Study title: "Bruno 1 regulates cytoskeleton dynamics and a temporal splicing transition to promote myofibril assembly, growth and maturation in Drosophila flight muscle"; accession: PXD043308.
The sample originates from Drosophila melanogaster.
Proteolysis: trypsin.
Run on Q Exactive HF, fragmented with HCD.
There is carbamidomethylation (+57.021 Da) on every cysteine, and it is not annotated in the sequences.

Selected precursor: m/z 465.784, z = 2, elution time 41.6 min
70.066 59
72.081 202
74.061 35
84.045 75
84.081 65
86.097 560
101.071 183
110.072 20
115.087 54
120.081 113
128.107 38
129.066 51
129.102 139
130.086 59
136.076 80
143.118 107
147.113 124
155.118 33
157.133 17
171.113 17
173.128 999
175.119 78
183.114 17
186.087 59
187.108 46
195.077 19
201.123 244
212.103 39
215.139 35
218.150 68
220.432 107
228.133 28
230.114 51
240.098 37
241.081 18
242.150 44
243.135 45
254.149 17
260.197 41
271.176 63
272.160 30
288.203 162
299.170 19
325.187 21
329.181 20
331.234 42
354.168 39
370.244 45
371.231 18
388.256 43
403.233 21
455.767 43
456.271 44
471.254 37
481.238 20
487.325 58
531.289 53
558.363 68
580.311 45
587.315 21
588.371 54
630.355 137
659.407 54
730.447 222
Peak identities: 173.128 a2+, 86.097 L/I immonium, 201.123 b2+, 730.447 y7+, 72.081 V immonium, 101.071 Q immonium, 129.102 y1-H2O+, 147.113 y1+, 143.118 int(VA-CO), 84.045 Q-NH3 immonium, 84.081 K-NH3 immonium, 130.086 y1-NH3+, 659.407 y6+, 588.371 y5+, 230.114 int(AAS), 370.244 y3-H2O+, 242.150 int(LQ), 388.256 y3+, 260.197 y2+, 212.103 int(AAS-H2O), 74.061 a1+, 272.160 b3+, 325.187 b4-H2O+, 329.181 int(SLQ), 371.231 y3-NH3+, 171.113 int(VA), 183.114 b2-H2O+, 254.149 b3-H2O+
Assignment: TVAASLQLK
Certainty: almost certain
Other possibilities: nothing close
Modifications: none; Molecular formula: C41H75N11O13; Theoretical neutral mass: 929.5546 Da; Share of listed intensity explained: 65%; From protein: Large ribosomal subunit protein mL50 (mRpL50, Q9V3E3); Residues: 67-75; Organism: Drosophila melanogaster; Order taken from the database: T1-V2, S5-L6